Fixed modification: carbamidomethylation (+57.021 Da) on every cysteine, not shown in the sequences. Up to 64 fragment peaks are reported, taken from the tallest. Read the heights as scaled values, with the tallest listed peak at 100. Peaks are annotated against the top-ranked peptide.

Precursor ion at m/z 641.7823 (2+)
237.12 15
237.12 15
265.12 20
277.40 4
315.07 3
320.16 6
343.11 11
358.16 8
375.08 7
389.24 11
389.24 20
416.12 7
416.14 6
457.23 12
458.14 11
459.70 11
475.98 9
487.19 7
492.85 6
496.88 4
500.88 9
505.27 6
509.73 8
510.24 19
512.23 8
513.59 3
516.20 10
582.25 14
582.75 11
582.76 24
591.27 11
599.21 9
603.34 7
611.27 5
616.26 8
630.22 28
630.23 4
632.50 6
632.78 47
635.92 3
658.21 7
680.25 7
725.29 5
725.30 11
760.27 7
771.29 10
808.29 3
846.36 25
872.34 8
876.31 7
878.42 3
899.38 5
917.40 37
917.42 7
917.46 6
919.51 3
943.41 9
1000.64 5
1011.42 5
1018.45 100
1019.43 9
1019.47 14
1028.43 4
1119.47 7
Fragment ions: 389.24 = y3; 603.34 = y5; 846.36 = y6; 917.40 = y7; 1018.45 = y8; 509.73 = y8 2+; 591.27 = y9 2+; 265.12 = b2; 899.38 = y7-H2O; 582.25 = y9-H2O 2+; 582.75 = y9-NH3 2+; 876.31 = b7-H2O; 237.12 = a2; 632.78 = p-H2O 2+; 315.07 = internal AY[Phospho]; 457.23 = internal VDLE
Top candidate: TYTAY[Phospho]VDLEK
P(correct): 99%
PTMs: phosphorylation on Y5
Elemental formula: C55H84N11O22P
Theoretical neutral mass: 1281.5530 Da
Precursor error: -2.3 ppm
Share of listed intensity explained: 45%
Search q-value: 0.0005
Protein: Tyrosine--tRNA ligase, cytoplasmic (YARS1, P54577)
Residues: 288-297
Species: Homo sapiens

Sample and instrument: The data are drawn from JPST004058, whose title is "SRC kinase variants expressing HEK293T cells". The biological material was derived from Homo sapiens. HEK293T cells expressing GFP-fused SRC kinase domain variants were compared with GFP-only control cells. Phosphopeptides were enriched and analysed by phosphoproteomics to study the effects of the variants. Recorded for this sample: strain: HEK293T; material: cell lysate; extract: TiO2 phosphopeptide enrichment. Protease used: trypsin.